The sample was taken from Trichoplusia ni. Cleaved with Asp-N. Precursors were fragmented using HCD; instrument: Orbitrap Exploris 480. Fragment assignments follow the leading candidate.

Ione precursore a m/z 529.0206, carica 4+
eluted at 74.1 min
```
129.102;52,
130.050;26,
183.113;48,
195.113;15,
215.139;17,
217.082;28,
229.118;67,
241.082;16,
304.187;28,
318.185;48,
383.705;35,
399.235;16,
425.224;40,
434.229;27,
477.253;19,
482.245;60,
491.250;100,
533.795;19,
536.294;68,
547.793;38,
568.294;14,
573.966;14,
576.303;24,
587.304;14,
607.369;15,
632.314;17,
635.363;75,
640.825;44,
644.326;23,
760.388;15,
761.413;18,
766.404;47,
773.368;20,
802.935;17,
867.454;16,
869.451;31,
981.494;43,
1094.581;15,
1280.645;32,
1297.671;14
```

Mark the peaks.
a2: 215.139
internal TD: 217.082
y2-H2O: 229.118
b5^2: 318.185
b6^2: 383.705
b3: 399.235
b7-H2O^2: 425.224
b7^2: 434.229
b8-H2O^2: 482.245
b8^2: 491.250
b4: 536.294
b9^2: 547.793
b10^2: 576.303
a5: 607.369
b11-NH3^2: 632.314
b5: 635.363
b11^2: 640.825
b13^2: 761.413
b6: 766.404
b14-H2O^2: 802.935
b7: 867.454
b15^2: 869.451
b8: 981.494
b9: 1094.581
b11: 1280.645

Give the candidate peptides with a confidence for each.
ELRHVMTNLGEKLTDEEV
Certainty: 98%

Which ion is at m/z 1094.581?
Peak at m/z 1094.581, assigned b9: the first 9 residues (ELRHVMTNL), charge 1+.

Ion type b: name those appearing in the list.
b3, b4, b5, b6, b7, b8, b9, b10, b11, b13 and b15.

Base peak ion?
m/z 491.250: b8^2, the first 8 residues (ELRHVMTN), charge 2+.